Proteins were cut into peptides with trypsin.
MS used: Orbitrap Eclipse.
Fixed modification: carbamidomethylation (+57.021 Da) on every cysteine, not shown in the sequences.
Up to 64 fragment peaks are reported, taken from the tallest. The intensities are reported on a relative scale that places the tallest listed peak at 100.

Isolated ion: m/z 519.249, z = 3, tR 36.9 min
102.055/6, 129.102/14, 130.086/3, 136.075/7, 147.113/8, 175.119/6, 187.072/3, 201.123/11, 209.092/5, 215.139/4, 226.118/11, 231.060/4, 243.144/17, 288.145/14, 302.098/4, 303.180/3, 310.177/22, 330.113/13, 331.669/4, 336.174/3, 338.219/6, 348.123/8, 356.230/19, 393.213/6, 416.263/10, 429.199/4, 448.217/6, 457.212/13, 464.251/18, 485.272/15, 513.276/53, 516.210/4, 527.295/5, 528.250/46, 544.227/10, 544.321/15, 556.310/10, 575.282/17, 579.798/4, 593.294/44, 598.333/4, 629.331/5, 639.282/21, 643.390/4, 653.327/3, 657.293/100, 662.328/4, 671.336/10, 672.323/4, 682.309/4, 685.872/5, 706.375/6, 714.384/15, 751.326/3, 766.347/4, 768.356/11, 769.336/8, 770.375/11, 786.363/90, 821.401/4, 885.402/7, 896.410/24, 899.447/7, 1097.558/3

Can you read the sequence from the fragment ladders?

The precursor, m/z 519.249 with charge state 3+, has neutral mass 1554.725 Da.

Beginning at water plus a proton (19.018), read the y ions from the C-terminus:
y1 147.113: +128.095 = K
y2 310.177: +163.064 = Y
y3 457.212: +147.035 = M(+15.99)
y4 528.250: +71.038 = A
y5 657.293: +129.043 = E
y6 770.375: +113.082 = L/I
y7 885.402: +115.027 = D
From the last y ion up to MH+: 670.33 = residues left unassigned

b ions read from the N-terminal end; the starting point is a proton (1.007):
b2 243.144: +242.137 = tentatively E + L/I, or K + N, order unknown
b3 356.230: +113.086 = L/I
b4 485.272: +129.042 = E
b5 556.310: +71.038 = A
b6 671.336: +115.026 = D
b7 786.363: +115.027 = D
b8 899.447: +113.084 = L/I

Putting the steps together: <242.137>LEADDLEAM[Oxidation]YK. This is not a full sequence. Read L as L or I.

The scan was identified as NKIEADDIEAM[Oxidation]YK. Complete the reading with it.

Gap 242.137 -> NK (242.138)
Its calculated mass is 1554.724 Da, and the precursor gives 1554.725.

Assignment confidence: 0.99
Assigned peaks:
y5: 657.293
b7: 786.363
y4: 528.250
y5-CH4SO: 593.294
y2: 310.177
y5-H2O: 639.282
b3: 356.230
y4-CH4SO: 464.251
b2: 243.144
b4: 485.272
y1-H2O: 129.102
internal-EAM[Oxidation]-H2O: 330.113
y3: 457.212
b7-H2O: 768.356
b2-NH3: 226.118
y6: 770.375
b5: 556.310
b6: 671.336
y1: 147.113
internal-EAM[Oxidation]: 348.123
b7-NH3: 769.336
b8: 899.447
immonium Y: 136.075
y7: 885.402
immonium E: 102.055
y6-CH4SO: 706.375
b3-H2O: 338.219
y3-CH4SO: 393.213
y7-CH4SO: 821.401
internal-IEAD: 429.199
internal-DD: 231.060
internal-ADD: 302.098
b6-H2O: 653.327
y1-NH3: 130.086
internal-AD: 187.072
b6^2: 336.174